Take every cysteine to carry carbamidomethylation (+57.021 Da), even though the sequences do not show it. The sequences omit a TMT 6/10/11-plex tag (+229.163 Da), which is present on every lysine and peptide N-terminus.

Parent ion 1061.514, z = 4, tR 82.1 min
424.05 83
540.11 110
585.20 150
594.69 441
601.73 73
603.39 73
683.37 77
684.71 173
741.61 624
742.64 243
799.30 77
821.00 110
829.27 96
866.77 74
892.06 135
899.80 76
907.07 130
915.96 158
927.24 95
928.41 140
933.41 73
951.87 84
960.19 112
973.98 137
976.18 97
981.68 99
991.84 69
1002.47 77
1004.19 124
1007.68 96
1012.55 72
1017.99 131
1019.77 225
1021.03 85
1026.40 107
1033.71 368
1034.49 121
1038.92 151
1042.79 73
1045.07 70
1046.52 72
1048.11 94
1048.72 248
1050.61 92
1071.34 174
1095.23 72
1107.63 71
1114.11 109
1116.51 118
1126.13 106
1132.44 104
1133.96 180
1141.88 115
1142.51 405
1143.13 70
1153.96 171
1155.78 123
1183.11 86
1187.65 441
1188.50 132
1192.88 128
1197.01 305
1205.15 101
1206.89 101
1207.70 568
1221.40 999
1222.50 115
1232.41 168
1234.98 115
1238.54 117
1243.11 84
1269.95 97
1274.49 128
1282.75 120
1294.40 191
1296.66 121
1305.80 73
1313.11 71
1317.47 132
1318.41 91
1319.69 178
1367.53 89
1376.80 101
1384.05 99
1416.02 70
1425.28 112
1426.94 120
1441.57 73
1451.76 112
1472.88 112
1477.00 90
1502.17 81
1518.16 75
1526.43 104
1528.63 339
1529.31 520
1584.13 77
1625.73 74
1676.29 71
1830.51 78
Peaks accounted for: nothing assigned
Match: no confident match
Precursor neutral mass: 4242.027 Da

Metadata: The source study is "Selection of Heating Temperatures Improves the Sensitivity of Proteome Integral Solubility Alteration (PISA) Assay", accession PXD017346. Sample organism: Homo sapiens. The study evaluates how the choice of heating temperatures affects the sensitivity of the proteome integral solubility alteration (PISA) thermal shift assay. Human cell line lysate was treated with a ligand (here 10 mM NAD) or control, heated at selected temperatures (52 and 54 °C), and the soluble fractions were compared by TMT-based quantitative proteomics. Conditions of this sample: material: cell line lysate. Proteolytic enzyme: trypsin. Which instrument and fragmentation? Orbitrap Fusion and CID. Fragment tolerance: 0.5 m/z.